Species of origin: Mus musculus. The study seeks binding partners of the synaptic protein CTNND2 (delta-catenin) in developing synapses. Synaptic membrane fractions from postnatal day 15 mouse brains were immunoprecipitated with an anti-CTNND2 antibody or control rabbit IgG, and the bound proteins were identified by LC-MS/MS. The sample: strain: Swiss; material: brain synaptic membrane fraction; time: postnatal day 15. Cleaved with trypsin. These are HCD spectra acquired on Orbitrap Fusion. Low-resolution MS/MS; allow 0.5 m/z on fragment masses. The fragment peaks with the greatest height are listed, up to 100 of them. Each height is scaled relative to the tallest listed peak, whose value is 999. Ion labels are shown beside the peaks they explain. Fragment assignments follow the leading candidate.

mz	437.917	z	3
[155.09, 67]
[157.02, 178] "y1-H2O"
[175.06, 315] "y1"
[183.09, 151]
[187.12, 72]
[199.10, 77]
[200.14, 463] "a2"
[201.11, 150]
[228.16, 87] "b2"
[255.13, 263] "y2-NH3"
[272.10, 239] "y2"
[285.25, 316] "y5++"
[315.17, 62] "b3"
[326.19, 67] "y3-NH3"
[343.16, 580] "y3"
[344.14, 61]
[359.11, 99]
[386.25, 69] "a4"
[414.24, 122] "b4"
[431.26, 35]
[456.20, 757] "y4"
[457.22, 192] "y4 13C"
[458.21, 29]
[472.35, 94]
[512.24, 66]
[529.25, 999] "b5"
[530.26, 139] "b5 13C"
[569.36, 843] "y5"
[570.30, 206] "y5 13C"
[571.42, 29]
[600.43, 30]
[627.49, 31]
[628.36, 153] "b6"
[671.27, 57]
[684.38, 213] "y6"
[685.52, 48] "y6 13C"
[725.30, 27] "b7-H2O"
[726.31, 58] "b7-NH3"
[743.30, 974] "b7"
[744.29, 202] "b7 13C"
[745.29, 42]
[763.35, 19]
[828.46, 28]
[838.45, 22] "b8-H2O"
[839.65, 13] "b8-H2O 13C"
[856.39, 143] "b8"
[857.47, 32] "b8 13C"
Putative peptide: RASVDVDLLAPR
Probability correct: 0.99
Not ruled out: none found
Mods: none; Calculated monoisotopic mass: 1310.7306 Da; Share of listed intensity explained: 87%; Organism: Mus musculus; Measured neutral mass: 1310.729 Da; Order taken from the database: R1-A2